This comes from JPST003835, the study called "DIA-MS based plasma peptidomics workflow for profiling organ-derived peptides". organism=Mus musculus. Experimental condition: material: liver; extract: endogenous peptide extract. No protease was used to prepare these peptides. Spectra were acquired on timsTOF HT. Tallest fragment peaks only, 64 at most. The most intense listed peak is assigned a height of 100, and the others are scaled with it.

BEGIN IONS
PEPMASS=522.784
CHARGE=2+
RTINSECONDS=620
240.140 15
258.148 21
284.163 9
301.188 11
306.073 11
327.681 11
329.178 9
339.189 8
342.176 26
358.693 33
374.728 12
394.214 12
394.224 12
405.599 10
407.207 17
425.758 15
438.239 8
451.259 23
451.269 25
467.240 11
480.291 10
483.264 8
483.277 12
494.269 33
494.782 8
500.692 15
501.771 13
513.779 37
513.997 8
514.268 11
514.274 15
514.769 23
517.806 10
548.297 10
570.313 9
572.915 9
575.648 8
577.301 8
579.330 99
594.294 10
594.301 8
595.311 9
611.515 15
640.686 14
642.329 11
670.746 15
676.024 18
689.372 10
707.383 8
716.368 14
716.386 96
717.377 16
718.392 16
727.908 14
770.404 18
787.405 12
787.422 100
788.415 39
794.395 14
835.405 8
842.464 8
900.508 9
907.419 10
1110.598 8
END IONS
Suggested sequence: GSLAHQIYR, 0.99
Mods: none
Molecular formula: C46H73N15O13
Intensity explained: 47%
Cleavages seen: 7 of 8
Species: Mus musculus
Neutral mass: 1043.553 Da
Residues whose order the peaks leave open: Y8-R9
Peak labels:
mz,ion
258.148,b3+
301.188,a4+
329.178,b4+
358.693,y5++
394.214,y6++
451.269,y3+
494.269,y8++
513.779,parent-H2O++
514.268,parent-NH3++
579.330,y4+
594.301,b6+
689.372,b7-H2O+
707.383,b7+
716.386,y5+
770.404,y6-NH3+
787.422,y6+
900.508,y7+